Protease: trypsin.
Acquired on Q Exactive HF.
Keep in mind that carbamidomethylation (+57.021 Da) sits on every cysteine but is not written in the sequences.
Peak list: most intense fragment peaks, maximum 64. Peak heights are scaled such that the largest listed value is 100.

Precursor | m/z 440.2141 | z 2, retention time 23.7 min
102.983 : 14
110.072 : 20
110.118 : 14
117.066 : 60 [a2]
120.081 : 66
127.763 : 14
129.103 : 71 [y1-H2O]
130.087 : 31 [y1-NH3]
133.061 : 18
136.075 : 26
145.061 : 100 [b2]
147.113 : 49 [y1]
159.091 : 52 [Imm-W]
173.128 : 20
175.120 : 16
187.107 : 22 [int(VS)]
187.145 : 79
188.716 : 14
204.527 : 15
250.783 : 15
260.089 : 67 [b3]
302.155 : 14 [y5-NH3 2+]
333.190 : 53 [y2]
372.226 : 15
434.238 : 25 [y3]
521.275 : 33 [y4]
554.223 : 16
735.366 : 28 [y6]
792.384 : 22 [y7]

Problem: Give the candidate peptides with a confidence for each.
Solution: SGDVSTWK - 99%

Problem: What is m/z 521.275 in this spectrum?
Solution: The m/z 521.275 peak is y4, meaning the last 4 residues (STWK), charge 1+.

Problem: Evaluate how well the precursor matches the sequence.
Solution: theoretical_mz=440.2140; error=+0.3 ppm.

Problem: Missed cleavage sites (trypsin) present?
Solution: No missed sites.

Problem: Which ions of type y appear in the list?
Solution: y1, y2, y3, y4, y6 and y7.